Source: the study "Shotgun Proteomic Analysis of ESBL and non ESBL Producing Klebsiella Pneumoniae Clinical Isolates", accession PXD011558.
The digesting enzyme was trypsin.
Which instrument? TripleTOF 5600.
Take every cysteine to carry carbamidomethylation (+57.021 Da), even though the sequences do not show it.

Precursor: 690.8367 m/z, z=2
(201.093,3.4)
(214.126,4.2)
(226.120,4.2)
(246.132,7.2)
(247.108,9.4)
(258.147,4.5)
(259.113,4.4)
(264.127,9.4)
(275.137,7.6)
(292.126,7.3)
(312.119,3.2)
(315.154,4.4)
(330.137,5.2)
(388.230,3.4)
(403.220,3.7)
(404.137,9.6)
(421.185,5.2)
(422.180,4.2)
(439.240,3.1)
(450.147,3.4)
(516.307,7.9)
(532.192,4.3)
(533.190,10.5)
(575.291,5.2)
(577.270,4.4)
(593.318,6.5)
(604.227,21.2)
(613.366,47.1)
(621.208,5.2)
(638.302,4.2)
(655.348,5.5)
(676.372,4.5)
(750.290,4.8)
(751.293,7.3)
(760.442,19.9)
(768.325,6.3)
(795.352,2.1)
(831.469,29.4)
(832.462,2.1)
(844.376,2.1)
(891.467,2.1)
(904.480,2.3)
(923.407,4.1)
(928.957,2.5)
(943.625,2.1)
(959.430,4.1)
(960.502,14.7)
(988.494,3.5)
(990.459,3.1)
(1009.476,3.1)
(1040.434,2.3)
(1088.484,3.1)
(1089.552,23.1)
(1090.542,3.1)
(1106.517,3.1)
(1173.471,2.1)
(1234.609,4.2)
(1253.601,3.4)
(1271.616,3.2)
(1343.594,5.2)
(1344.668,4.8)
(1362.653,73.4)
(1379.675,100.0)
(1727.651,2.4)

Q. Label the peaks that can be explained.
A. 516.307 y4+, 613.366 y5+, 760.442 y6+, 831.469 y7+, 960.502 y8+, 1089.552 y9+, 292.126 b2+, 421.185 b3+, 768.325 b6+, 1106.517 b9+, 1234.609 b10+, 258.147 y2-NH3+, 404.137 b3-NH3+, 532.192 b4-H2O+, 533.190 b4-NH3+, 604.227 b5-NH3+, 750.290 b6-H2O+, 751.293 b6-NH3+, 1088.484 b9-H2O+, 264.127 a2+, 226.120 PQ internal, 832.462 y7+ iso1, 1090.542 y9+ iso1

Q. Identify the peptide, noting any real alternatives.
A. QYEEAFPQLQK 99%

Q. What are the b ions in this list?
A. b2, b3, b6, b9 and b10.

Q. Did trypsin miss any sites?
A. Missed cleavages: none.

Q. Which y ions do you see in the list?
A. y4, y5, y6, y7, y8 and y9.